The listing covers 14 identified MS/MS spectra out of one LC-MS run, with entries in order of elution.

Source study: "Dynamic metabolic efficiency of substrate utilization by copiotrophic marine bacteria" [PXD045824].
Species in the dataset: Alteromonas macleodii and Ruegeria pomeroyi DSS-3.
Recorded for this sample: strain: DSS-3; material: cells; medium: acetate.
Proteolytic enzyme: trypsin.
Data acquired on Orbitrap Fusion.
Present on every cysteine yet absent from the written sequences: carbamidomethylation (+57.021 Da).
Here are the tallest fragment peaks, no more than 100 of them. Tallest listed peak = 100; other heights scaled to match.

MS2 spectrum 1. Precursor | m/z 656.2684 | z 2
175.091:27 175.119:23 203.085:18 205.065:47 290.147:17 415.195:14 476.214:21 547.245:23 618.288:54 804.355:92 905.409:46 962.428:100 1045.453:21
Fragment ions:
175.091: a2
175.119: y1
203.085: b2
205.065: internal-M(+15.99)G
290.147: y2
476.214: y4
547.245: y5
618.288: y6
804.355: y8
905.409: y9
962.428: y10
1045.453: y11-CH4SO
Match: AMM(+15.99)GTGEAAGEDR
Confidence: 0.95
Runners-up: none
Modifications: oxidation on M3
Elemental formula: C49H82N16O22S2
Intensity explained: 97%
Bonds covered: 9 of 12
Protein's organism: Ruegeria pomeroyi

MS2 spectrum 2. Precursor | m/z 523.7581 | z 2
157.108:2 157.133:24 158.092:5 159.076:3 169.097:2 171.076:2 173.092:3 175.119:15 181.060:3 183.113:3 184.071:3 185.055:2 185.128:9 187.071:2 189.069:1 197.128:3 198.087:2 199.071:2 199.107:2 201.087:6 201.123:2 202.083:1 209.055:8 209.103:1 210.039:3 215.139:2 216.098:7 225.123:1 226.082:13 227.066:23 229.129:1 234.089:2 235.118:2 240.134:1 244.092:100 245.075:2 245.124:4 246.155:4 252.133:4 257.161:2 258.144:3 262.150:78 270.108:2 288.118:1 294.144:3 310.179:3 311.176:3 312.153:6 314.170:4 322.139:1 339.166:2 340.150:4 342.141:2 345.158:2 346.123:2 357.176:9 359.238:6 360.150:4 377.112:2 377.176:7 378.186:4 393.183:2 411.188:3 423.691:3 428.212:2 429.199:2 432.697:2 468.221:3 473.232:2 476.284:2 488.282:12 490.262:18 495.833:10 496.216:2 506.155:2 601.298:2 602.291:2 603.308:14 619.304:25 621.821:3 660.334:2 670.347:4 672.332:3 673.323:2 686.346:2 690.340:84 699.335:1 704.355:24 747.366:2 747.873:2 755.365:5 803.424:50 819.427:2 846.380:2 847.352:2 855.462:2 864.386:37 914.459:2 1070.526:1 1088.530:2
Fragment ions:
157.108: y1-H2O
157.133: internal-IA-CO
158.092: y1-NH3
173.092: internal-AE-CO
175.119: y1
185.128: internal-IA
201.087: internal-AE
216.098: a2
226.082: b2-H2O
227.066: b2-NH3
244.092: b2
245.124: y2-NH3
262.150: y2
314.170: internal-IAE
339.166: b3-H2O
340.150: b3-NH3
357.176: b3
360.150: y3-NH3
377.176: y3
411.188: b4-NH3
428.212: b4
429.199: internal-AEID
473.232: y4-NH3
490.262: y4
601.298: y5-H2O
619.304: y5
672.332: y6-H2O
690.340: y6
803.424: y7
914.459: y8-NH3
Match: DQIAEIDSR
Confidence: 0.99
Runners-up: none
Modifications: none
Elemental formula: C42H71N13O18
Intensity explained: 67%
Bonds covered: 7 of 8
Protein's organism: Ruegeria pomeroyi

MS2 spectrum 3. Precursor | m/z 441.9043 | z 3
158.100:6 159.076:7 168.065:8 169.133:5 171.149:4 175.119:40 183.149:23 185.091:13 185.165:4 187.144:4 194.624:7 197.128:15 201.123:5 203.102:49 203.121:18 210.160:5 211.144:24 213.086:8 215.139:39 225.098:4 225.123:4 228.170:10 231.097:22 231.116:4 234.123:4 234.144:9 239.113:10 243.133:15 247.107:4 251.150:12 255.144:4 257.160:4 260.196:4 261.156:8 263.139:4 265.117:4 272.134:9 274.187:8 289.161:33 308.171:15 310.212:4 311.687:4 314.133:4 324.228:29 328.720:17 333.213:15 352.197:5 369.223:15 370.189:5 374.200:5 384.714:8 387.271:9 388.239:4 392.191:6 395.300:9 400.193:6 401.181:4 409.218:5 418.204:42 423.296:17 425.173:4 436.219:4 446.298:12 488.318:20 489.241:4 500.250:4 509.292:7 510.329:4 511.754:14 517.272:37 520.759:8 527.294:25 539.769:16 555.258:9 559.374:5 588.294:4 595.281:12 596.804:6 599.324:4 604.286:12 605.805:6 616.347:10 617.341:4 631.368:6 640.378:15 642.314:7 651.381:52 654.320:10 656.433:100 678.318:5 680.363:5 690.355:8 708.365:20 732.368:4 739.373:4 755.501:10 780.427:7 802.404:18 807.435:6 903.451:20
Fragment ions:
175.119: y1
272.134: y2-NH3
289.161: y2
308.171: internal-GLH
352.197: internal-LHT
400.193: y3-H2O
401.181: y3-NH3
409.218: internal-GLHT
418.204: y3
500.250: y4-NH3
511.754: y9-H2O(2+)
517.272: y4
520.759: y9(2+)
596.804: y11-H2O(2+)
605.805: y11(2+)
616.347: y5
690.355: b7-H2O
708.365: b7
802.404: y7
807.435: b8
903.451: y8
Match: IGLHTGEVVENR
Confidence: 0.99
Runners-up: none
Modifications: none
Elemental formula: C56H94N18O19
Intensity explained: 26%
Bonds covered: 9 of 11
Protein's organism: Ruegeria pomeroyi
Apparently also in the isolation window: TEYTIVR, charge 2, m/z 441.24; its peaks: b2 231.097, y2 274.187, y3 387.271, y4 488.318, y5 651.381, y6 780.427

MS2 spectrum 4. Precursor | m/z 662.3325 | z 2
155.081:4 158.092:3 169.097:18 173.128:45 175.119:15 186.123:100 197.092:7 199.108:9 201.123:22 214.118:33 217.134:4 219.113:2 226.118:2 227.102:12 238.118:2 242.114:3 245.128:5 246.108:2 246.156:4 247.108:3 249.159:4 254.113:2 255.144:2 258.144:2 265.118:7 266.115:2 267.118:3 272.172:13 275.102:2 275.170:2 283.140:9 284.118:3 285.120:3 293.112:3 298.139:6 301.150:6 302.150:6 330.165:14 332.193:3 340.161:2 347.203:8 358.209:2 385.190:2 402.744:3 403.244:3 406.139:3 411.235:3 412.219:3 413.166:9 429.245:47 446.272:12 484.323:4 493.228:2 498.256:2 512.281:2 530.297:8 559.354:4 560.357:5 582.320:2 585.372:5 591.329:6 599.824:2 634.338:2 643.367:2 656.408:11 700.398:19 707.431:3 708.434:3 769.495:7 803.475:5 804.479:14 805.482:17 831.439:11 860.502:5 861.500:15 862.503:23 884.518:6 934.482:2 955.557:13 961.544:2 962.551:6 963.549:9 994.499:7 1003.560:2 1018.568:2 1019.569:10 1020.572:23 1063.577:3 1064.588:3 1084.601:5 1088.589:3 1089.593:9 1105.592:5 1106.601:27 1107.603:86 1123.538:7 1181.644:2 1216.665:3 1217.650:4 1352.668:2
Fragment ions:
173.128: a2
201.123: b2
258.144: y2-NH3
275.170: y2
283.140: internal-PGQ
302.150: internal-MGL
330.165: b3
332.193: y3
411.235: y4-H2O
412.219: y4-NH3
429.245: y4
493.228: b4
512.281: y5-H2O
530.297: y5
700.398: y7
831.439: y8
994.499: y9
1123.538: y10
Match: SIEYMGLTPGQK
Confidence: 0.99
Runners-up: none
Modifications: none
Elemental formula: C58H94N14O19S
Intensity explained: 24%
Bonds covered: 8 of 11
Protein's organism: Ruegeria pomeroyi

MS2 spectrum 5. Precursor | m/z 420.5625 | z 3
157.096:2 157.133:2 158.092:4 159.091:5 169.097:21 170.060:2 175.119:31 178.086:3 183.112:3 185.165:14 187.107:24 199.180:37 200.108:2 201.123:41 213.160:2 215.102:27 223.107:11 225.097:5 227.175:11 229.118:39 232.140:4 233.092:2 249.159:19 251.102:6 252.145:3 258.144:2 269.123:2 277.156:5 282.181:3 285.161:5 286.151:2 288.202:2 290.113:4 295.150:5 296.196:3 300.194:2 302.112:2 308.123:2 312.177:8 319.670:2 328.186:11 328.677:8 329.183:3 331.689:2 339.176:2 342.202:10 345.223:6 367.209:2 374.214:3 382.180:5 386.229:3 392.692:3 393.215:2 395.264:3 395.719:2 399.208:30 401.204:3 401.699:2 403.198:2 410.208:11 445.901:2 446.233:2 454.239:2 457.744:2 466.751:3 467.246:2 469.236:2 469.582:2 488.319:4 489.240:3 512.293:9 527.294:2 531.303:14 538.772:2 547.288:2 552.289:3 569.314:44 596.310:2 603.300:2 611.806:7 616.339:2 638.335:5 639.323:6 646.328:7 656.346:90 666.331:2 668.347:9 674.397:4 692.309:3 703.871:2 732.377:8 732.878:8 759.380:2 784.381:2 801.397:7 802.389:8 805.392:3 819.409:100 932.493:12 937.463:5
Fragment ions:
158.092: y1-NH3
175.119: y1
183.112: internal-LS-H2O
187.107: a2
199.180: internal-LI-CO
200.108: y3(2+)
201.123: internal-LS
215.102: b2
223.107: internal-YS-CO
225.097: internal-SH
227.175: internal-LI
229.118: internal-DL
233.092: internal-YS-H2O
249.159: internal-IY-CO
251.102: internal-YS
258.144: internal-SGL
277.156: internal-IY
285.161: y5(2+)
290.113: internal-YSG-H2O
295.150: y2-NH3
300.194: a3
308.123: internal-YSG
312.177: y2
319.670: y6-H2O(2+)
328.186: b3
328.677: y6(2+)
342.202: internal-DLI
382.180: y3-NH3
399.208: y3
401.204: y7-H2O(2+)
401.699: y7-NH3(2+)
410.208: y7(2+)
457.744: y8-H2O(2+)
466.751: y8(2+)
512.293: y4
552.289: y5-NH3
569.314: y5
638.335: y6-H2O
639.323: y6-NH3
656.346: y6
801.397: y7-H2O
802.389: y7-NH3
819.409: y7
932.493: y8
Match: VDLIYSGLSHR
Confidence: 0.99
Runners-up: none
Modifications: none
Elemental formula: C56H90N16O17
Intensity explained: 76%
Bonds covered: 9 of 10
Protein's organism: Ruegeria pomeroyi

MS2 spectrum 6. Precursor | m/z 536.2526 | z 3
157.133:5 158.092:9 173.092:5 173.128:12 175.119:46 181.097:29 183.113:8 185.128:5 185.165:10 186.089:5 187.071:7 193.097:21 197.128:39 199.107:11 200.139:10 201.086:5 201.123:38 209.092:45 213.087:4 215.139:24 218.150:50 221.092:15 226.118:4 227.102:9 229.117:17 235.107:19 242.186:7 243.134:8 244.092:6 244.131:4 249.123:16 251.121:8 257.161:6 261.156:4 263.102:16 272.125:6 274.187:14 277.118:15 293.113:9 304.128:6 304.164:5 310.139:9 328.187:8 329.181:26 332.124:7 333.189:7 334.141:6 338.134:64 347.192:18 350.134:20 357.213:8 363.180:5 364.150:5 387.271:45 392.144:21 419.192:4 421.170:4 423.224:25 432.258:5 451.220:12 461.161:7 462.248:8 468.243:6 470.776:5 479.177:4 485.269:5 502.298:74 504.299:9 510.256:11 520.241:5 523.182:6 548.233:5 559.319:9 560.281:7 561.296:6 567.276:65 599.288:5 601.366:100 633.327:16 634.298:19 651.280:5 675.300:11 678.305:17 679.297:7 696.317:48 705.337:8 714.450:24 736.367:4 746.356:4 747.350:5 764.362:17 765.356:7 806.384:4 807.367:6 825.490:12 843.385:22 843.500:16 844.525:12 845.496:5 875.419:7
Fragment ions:
200.139: y2-H2O
201.123: y2-NH3
218.150: y2
242.186: b2
244.131: b4-NH3(2+)
329.181: y3-H2O
332.124: internal-EGY-H2O
334.141: internal-FEG
347.192: y3
350.134: internal-EGY
357.213: b3
364.150: internal-YEA
392.144: internal-DFE
421.170: internal-GYEA
479.177: internal-EGYE
510.256: y4
520.241: internal-KDFE
523.182: internal-DFEM
567.276: y5
633.327: b5
678.305: y6-H2O
679.297: y6-NH3
696.317: y6
736.367: a6
746.356: b6-H2O
764.362: b6
843.385: y7
Match: LKDFEMFEGYEAK
Confidence: 0.99
Runners-up: none
Modifications: none
Elemental formula: C74H107N15O23S
Intensity explained: 30%
Bonds covered: 9 of 12
Protein's organism: Ruegeria pomeroyi
Apparently also in the isolation window: EPEIVDLVR, charge 2, m/z 535.30; its peaks: y1 175.119, b2 227.102, y2 274.187, y3 387.271, y4 502.298, y5 601.366, y6 714.450

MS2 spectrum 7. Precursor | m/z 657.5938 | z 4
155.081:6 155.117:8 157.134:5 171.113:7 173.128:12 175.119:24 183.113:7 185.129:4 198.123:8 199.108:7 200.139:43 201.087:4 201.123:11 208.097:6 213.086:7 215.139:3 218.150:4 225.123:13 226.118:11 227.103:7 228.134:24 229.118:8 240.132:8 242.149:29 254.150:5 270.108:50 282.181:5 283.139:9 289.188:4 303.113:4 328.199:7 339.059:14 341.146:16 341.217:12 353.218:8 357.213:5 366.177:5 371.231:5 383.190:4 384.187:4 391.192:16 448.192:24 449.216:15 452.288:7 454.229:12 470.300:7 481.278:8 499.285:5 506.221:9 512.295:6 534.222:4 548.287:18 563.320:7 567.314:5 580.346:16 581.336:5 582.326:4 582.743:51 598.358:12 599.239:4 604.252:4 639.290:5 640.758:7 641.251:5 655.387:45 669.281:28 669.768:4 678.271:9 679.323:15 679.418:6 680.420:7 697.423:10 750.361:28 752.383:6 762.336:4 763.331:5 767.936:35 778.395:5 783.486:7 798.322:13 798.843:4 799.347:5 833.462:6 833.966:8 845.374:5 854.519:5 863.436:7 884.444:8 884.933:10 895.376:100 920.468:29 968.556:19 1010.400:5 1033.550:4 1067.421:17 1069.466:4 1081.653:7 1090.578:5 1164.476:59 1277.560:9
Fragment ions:
175.119: y1
328.199: y7(2+)
512.295: y15(3+)
534.222: b5
655.387: y7
762.336: b7
767.936: y15(2+)
783.486: y8
833.462: y16(2+)
833.966: y16(2+) M+1
845.374: b8-H2O
854.519: y9
968.556: y10
1081.653: y11
Match: MSSVEIDTVMPQDLINAKPAAAAVR
Confidence: 0.90
Runners-up: none
Modifications: none
Elemental formula: C112H191N31O37S2
Intensity explained: 15%
Bonds covered: 10 of 24
Protein's organism: Ruegeria pomeroyi

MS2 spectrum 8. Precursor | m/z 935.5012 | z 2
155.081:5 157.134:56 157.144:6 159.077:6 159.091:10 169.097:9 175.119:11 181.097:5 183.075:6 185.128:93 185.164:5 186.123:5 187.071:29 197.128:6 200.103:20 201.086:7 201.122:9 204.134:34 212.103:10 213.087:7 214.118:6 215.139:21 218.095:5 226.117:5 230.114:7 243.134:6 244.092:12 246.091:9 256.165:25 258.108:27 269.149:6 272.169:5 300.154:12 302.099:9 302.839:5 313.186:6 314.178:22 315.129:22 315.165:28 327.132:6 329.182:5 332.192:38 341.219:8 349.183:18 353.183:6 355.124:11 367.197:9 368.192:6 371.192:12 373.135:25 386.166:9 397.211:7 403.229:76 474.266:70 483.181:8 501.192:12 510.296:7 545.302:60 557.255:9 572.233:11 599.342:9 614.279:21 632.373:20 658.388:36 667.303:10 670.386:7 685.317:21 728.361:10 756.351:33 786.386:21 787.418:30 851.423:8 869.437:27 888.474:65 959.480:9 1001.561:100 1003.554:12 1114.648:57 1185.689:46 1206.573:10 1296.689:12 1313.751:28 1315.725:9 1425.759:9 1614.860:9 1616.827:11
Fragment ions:
157.134: a2
159.077: internal-AD-CO
185.128: b2
186.123: y2-H2O
187.071: internal-AD
197.128: internal-LT-H2O
200.103: internal-QA
204.134: y2
214.118: internal-AAA
215.139: internal-LT
230.114: internal-EQ-CO
243.134: internal-EL
244.092: internal-ADG
256.165: b3
258.108: internal-EQ
300.154: internal-LAD
302.099: internal-DGE
313.186: internal-QAI
315.129: internal-GEQ
315.165: y3-NH3
332.192: y3
353.183: b4-H2O
371.192: b4
373.135: internal-ADGE
386.166: internal-GEQA
403.229: y4
474.266: y5
545.302: y6
557.255: b6
658.388: y7
667.303: b7-H2O
685.317: b7
728.361: a8
756.351: b8
851.423: b9-H2O
869.437: b9
888.474: y9
1001.561: y10
1114.648: y11
1185.689: y12
1313.751: y13
1425.759: y14-NH3
Match: ALADGEQAILTELAAAQGK
Confidence: 0.99
Runners-up: none
Modifications: none
Elemental formula: C80H136N22O29
Intensity explained: 73%
Bonds covered: 14 of 18
Protein's organism: Ruegeria pomeroyi

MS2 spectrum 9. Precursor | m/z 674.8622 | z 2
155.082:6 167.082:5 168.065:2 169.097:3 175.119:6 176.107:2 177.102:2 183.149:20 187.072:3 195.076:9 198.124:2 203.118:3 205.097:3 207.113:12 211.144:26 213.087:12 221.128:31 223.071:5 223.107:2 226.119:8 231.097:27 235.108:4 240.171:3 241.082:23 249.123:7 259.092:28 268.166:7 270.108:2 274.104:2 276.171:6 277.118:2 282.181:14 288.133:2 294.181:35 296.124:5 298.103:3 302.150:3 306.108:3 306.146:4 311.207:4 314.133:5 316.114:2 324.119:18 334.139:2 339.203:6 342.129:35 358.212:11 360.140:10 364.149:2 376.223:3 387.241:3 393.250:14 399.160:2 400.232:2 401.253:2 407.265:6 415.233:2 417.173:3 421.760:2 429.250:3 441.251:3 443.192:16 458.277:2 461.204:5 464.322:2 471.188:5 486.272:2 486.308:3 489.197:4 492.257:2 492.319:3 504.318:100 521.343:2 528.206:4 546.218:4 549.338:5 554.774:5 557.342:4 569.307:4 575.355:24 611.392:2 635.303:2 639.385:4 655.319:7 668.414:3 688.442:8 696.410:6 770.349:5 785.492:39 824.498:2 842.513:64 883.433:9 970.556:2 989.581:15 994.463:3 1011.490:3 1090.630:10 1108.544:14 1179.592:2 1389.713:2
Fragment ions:
155.082: internal-GP
169.097: internal-AP
177.102: internal-FG-CO
183.149: internal-PL-CO
205.097: internal-FG
211.144: internal-PL
221.128: internal-TF-CO
231.097: a2
241.082: b2-H2O
249.123: internal-TF
259.092: b2
268.166: internal-GPL
276.171: y2-H2O
282.181: internal-PLA
288.133: internal-TFG-H2O
294.181: y2
302.150: internal-FGP
306.146: internal-TFG
339.203: internal-GPLA
342.129: b3-H2O
358.212: internal-PLF
360.140: b3
393.250: y7(2+)
407.265: y3
415.233: internal-FGPL
421.760: y8(2+)
429.250: internal-APLF
486.308: y4-H2O
489.197: b4-H2O
492.319: internal-PLAPL
504.318: y4
546.218: b5-H2O
575.355: y5
639.385: internal-PLAPLF
688.442: y6
785.492: y7
842.513: y8
989.581: y9
1090.630: y10
Match: EETFGPLAPLFK
Confidence: 0.99
Runners-up: none
Modifications: none
Elemental formula: C65H97N13O18
Intensity explained: 70%
Bonds covered: 9 of 11
Protein's organism: Ruegeria pomeroyi

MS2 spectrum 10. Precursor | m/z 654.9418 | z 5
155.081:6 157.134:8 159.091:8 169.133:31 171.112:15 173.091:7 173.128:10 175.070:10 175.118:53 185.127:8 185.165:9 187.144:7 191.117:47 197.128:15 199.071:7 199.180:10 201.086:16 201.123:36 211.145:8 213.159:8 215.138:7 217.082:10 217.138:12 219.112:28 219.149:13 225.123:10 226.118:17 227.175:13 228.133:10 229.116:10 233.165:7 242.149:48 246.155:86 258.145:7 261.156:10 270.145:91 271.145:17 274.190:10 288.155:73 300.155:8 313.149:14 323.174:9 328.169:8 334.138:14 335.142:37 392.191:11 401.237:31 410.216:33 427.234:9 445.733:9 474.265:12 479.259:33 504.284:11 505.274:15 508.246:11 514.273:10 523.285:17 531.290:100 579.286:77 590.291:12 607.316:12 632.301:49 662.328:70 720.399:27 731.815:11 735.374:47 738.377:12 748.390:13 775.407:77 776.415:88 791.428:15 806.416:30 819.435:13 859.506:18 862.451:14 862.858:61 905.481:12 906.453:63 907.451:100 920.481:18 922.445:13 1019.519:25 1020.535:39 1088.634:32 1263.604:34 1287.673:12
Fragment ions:
328.169: b3
479.259: y5
590.291: y6-NH3
607.316: y6
632.301: b12(2+)
720.399: y7
791.428: y8
819.435: b16-H2O(2+)
905.481: y18(2+)
906.453: y27(3+)
920.481: y9
1263.604: b12
1287.673: y13
Match: MPVLLVHGDADDVVPPQSLPQAAEALQGAGFK
Confidence: 0.90
Runners-up: none
Modifications: none
Elemental formula: C146H232N38O45S
Intensity explained: 14%
Bonds covered: 10 of 31
Protein's organism: Ruegeria pomeroyi

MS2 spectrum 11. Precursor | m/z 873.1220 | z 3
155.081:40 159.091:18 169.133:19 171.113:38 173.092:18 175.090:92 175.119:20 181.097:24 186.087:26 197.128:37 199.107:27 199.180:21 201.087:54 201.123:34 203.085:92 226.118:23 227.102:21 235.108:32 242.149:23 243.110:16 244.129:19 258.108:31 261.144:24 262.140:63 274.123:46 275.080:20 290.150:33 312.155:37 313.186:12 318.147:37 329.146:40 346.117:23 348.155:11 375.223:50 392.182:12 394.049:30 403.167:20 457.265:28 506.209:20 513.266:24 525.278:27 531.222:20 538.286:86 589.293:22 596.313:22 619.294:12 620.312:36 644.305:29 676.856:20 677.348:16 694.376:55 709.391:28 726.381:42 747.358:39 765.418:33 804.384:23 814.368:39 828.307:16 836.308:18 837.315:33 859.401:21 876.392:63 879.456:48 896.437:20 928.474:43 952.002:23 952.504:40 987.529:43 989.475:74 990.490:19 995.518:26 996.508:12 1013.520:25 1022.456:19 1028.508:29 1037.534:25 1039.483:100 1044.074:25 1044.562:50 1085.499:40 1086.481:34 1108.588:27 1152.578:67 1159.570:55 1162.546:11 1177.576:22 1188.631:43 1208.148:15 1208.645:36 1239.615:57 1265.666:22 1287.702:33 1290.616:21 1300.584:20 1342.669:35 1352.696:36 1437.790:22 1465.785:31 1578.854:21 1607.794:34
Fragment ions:
175.090: a2
203.085: b2
242.149: internal-LAG
243.110: internal-NAG
244.129: y2-H2O
262.140: y2
274.123: b3
312.155: internal-PVD
329.146: internal-AEQ
346.117: internal-CNA
375.223: y3
392.182: internal-YLD
403.167: b4
513.266: b10(2+)
531.222: b5
538.286: y4
620.312: b12(2+)
644.305: b6
676.856: b13(2+)
677.348: y6-NH3
694.376: y6
765.418: y7
879.456: y8
928.474: b9
952.002: y17(2+)
952.504: y17(2+) M+1
987.529: y18(2+)
1022.456: y9-NH3
1039.483: y9
1044.074: y19(2+)
1152.578: y10
1208.148: y22(2+)
1208.645: y22(2+) M+1
1239.615: b12
1265.666: y11
1352.696: b13
1437.790: a14
1465.785: b14
1578.854: b15
Match: AMAEQLAGRPVDLLICNAGVYLDK
Confidence: 0.99
Runners-up: none
Modifications: only the fixed ones
Elemental formula: C114H189N31O35S2
Intensity explained: 46%
Bonds covered: 18 of 23
Protein's organism: Ruegeria pomeroyi
Apparently also in the isolation window: IAQEANVSTVPGYMGLIEDADEAVK, charge 3, m/z 874.10; its peaks: b3 313.186, b7 726.381, y7 747.358, y8 876.392, y9 989.475

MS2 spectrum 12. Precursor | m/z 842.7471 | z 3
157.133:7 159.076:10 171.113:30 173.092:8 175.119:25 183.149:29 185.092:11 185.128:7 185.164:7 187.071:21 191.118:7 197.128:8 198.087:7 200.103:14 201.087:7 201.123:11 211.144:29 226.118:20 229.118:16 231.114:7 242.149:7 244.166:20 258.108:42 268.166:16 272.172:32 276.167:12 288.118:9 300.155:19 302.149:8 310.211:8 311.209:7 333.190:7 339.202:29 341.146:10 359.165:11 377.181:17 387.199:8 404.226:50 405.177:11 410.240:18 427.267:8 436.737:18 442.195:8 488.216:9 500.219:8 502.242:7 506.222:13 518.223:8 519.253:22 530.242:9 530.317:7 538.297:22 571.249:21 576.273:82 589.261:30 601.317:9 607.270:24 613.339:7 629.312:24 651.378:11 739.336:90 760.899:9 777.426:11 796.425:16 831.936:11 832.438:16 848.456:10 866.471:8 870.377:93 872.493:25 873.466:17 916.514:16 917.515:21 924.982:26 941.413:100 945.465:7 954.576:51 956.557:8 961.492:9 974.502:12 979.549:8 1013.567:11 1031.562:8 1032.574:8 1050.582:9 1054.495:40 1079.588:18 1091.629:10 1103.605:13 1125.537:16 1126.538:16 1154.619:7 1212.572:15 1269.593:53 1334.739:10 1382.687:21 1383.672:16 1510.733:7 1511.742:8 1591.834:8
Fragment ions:
157.133: internal-AL-CO
159.076: a2
171.113: internal-LG
175.119: y1
183.149: internal-PL-CO
185.128: internal-AL
187.071: b2
200.103: internal-AQ
211.144: internal-PL
242.149: internal-QL
258.108: b3
268.166: internal-PLG
276.167: y2
300.155: internal-TTP
339.202: internal-PLGA
377.181: a4
387.199: y3-NH3
404.226: y3
405.177: b4
410.240: internal-PLGAA
488.216: b5-H2O
506.222: b5
519.253: y4
538.297: internal-PLGAAQ
576.273: y5
589.261: b6-H2O
607.270: b6
739.336: y6
870.377: y7
941.413: y8
945.465: b10
1054.495: y9
1125.537: y10
1126.538: b12-H2O
1212.572: y11
1269.593: y12
1382.687: y13
1383.672: b15-H2O
1510.733: y14
1511.742: y14 M+1
Match: ADAFTTPLGAAQLGSALAMYGDQTR
Confidence: 0.99
Runners-up: none
Modifications: none
Elemental formula: C109H172N30O37S
Intensity explained: 59%
Bonds covered: 20 of 24
Protein's organism: Ruegeria pomeroyi

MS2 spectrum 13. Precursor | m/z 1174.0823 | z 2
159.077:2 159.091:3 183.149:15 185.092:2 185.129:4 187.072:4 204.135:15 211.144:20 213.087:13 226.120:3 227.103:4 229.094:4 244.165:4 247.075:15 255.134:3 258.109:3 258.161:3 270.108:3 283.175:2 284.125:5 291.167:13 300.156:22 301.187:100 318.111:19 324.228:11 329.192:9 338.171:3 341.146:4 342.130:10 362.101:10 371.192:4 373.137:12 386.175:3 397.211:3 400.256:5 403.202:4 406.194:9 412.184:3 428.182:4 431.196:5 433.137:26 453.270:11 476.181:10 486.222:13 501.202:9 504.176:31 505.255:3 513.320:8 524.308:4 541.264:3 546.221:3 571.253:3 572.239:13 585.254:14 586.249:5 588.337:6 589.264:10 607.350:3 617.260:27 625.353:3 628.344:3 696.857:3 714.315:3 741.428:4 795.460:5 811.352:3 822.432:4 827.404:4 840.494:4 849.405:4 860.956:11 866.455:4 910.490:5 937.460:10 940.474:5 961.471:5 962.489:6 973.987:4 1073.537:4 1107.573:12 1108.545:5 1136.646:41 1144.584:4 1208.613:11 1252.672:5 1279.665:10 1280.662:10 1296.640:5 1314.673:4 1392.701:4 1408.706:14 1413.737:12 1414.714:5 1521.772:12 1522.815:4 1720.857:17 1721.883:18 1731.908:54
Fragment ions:
159.091: imm W
258.161: a2
329.192: y3
513.320: y5
628.344: y6
741.428: y7
840.494: y8
860.956: y17(2+)
973.987: y19(2+)
1136.646: y11
1720.857: y17
Match: WVDPEPDGSLDPQAVLDAIGPR
Confidence: 0.90
Runners-up: none
Modifications: none
Elemental formula: C104H159N27O35
Intensity explained: 12%
Bonds covered: 8 of 21
Protein's organism: Ruegeria pomeroyi

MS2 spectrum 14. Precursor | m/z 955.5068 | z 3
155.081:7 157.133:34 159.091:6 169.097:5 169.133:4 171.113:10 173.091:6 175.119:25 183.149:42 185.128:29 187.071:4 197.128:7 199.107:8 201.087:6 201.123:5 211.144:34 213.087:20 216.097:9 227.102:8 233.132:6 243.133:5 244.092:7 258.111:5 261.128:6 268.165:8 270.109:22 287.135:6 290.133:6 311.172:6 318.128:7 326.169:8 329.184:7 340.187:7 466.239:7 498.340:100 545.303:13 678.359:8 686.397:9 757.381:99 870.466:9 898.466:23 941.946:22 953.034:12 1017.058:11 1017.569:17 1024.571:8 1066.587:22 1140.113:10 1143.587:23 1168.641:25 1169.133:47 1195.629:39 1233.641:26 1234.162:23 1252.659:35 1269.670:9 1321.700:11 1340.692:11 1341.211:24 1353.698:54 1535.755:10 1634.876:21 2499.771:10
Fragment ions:
157.133: a2
175.119: y1
185.128: b2
216.097: internal-SGA
270.109: internal-PGD
311.172: b4-H2O
326.169: internal-DPI
329.184: b4
498.340: y4
1017.058: y19(2+)
1066.587: y20(2+)
1140.113: y21(2+)
1168.641: y22(2+)
1169.133: y22(2+) M+1
1321.700: y13
1340.692: y26(2+)
Match: ALSGAEGFVEELLARPGDTLAPGDPILR
Confidence: 0.90
Runners-up: none
Modifications: none
Elemental formula: C127H206N34O41
Intensity explained: 34%
Bonds covered: 9 of 27
Protein's organism: Ruegeria pomeroyi
Apparently also in the isolation window: MWLDMEGVTAVPLATGPDLLPDVEAAR, charge 3, m/z 956.48; its peaks: b2 318.128, y5 545.303, y7 757.381, y8 870.466, y11 1195.629, y12 1252.659, y13 1353.698, y16 1634.876